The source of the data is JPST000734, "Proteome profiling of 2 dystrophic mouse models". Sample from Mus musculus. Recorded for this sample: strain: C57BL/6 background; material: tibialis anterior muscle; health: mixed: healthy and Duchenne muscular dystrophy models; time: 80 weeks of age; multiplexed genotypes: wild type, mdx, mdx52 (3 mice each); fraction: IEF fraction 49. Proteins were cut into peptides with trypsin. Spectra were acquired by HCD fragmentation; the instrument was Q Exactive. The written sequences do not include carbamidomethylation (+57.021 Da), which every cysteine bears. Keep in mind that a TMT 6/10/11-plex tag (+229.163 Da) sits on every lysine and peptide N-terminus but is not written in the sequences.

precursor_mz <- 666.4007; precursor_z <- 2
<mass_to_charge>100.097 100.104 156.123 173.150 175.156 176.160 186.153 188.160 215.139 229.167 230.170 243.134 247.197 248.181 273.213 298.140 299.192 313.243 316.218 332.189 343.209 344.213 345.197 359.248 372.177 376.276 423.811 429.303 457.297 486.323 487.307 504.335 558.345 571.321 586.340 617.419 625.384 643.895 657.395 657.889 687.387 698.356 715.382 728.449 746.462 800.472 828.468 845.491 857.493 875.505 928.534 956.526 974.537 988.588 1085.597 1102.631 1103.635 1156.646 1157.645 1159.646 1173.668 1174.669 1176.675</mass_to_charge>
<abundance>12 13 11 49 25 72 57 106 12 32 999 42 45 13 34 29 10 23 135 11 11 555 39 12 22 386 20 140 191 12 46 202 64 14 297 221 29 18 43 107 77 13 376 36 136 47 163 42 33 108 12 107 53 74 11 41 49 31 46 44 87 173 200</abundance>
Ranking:
#1 NLEELQK: 99%
Modified residues: only the fixed ones | Elemental formula: C53[13C]8H104N12[15N]2O18 | Calculated monoisotopic mass: 1330.7862 Da | Share of listed intensity explained: 76% | Backbone bonds with an ion: 6 of 6 | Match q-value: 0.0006
Assigned peaks: y1 376.276, y2 504.335, y3 617.419, y4 746.462, y5 875.505, y6 988.588, b1 344.213, b2 457.297, b3 586.340, b4 715.382, b5 828.468, b6 956.526, y1-NH3 359.248, y2-H2O 486.323, y2-NH3 487.307, y4-H2O 728.449, y5-H2O 857.493, b4-NH3 698.356, a1 316.218, a2 429.303, a3 558.345, a4 687.387, a5 800.472, a6 928.534, precursor-H2O²⁺ 657.395, precursor-NH3²⁺ 657.889, int LE-CO 215.139, int LE 243.134, int LEE 372.177, whole tag 230.170